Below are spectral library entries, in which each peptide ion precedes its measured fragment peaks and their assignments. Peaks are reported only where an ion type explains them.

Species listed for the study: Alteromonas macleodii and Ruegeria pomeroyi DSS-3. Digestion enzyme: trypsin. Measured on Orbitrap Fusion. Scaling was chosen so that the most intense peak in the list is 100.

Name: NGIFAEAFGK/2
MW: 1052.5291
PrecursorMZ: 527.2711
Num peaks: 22
171.1122 5 internal-GI
172.0713 100 b_2
173.0916 6 internal-AE-CO
186.1233 9 y_2-H2O
191.1173 13 internal-FA-CO
201.0864 20 internal-AE
204.1339 35 y_2
219.1125 18 internal-FA
257.1609 10 a_3
267.1442 12 b_3-H2O
268.1272 17 b_3-NH3
272.1233 18 internal-AEA
285.1552 62 b_3
348.1541 18 internal-FAE
351.2021 52 y_3
419.1921 26 internal-FAEA
422.2391 35 y_4
533.2725 8 y_5-H2O
551.2824 25 y_5
622.3177 44 y_6
769.3858 94 y_7
882.4706 6 y_8
How sure: 99%

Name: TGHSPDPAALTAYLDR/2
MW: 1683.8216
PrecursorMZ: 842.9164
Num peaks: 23
175.1187 40 y_1
197.1029 3 internal-HS-CO
213.0863 4 internal-PD
225.0977 36 internal-HS
278.1233 5 b_3-H2O
282.1186 3 internal-GHS
296.1348 51 b_3
300.1191 3 internal-SPD
355.1701 14 a_4
365.1535 6 b_4-H2O
383.1652 54 b_4
577.2321 12 b_6-H2O
595.2462 13 b_6
738.3724 6 y_6
754.8745 16 y_14-H2O²⁺
763.8793 7 y_14²⁺
833.9185 22 prec-H2O²⁺
922.5045 11 y_8
1090.5869 100 y_10
1205.6178 5 y_11
1302.6660 70 y_12
1303.6666 70 y_12+i
1389.7009 30 y_13
How sure: 99%

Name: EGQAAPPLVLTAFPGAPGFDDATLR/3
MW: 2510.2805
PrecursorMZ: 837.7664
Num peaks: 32
155.0812 29 internal-PG
175.1187 11 y_1
186.0871 9 internal-GQ
187.0712 7 b_2
219.1125 16 internal-AF
226.1183 23 internal-PGA
297.1189 35 b_3-H2O
302.1512 7 internal-FPG
308.1964 21 internal-PPL
315.1292 13 b_3
368.1551 26 b_4-H2O
386.1657 9 b_4
407.2649 35 internal-PPLV
439.1936 14 b_5-H2O
457.2040 22 b_5
460.2881 25 y_4
496.2457 27 y_9²⁺
520.3487 22 internal-PPLVL
575.3152 19 y_5
608.8007 20 y_12²⁺
621.3945 8 internal-PPLVLT
690.3411 7 y_6
764.3887 10 b_8
863.4603 15 b_9
894.4282 13 y_8
991.4828 71 y_9
1028.0547 6 y_20²⁺
1062.5126 7 y_10
1119.5430 16 y_11
1216.5940 100 y_12
1363.6599 16 y_13
1434.7042 6 y_14
How sure: 99%